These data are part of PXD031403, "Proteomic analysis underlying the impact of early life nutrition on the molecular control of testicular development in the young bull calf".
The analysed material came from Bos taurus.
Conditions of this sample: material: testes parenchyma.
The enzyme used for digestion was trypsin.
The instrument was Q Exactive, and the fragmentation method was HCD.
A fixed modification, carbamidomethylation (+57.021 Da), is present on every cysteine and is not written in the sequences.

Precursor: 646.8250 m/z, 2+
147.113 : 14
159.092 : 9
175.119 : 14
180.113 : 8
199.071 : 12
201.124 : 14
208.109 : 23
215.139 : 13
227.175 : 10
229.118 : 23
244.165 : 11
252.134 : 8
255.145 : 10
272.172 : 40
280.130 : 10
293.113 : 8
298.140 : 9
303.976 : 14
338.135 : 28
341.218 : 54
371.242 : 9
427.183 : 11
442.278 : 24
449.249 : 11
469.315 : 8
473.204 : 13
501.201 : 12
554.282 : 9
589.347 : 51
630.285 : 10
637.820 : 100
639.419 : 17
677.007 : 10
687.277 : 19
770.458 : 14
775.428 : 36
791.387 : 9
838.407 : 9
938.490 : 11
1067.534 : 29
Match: QPEYWFAVPR (99%)
Modified residues: none
Molecular formula: C63H85N15O15
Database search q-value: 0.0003
Protein's organism: Bos taurus
Order not fixed by the main ion series: Q1-P2
Interpreted peaks: 175.119 y1; 272.172 y2; 371.242 y3; 442.278 y4; 589.347 y5; 775.428 y6; 938.490 y7; 1067.534 y8; 255.145 y2-17; 208.109 b2-18; 338.135 b3-17; 501.201 b4-17; 687.277 b5-17; 637.820 parent-18^2; 293.113 int EY; 159.092 imm. W
Likely interfering peptide: ESVELPLTHPEYYEEMGIKPPK (4+), giving 147.113 y1; 244.165 y2; 341.218 y3; 469.315 y4; 639.419 y6; 770.458 y7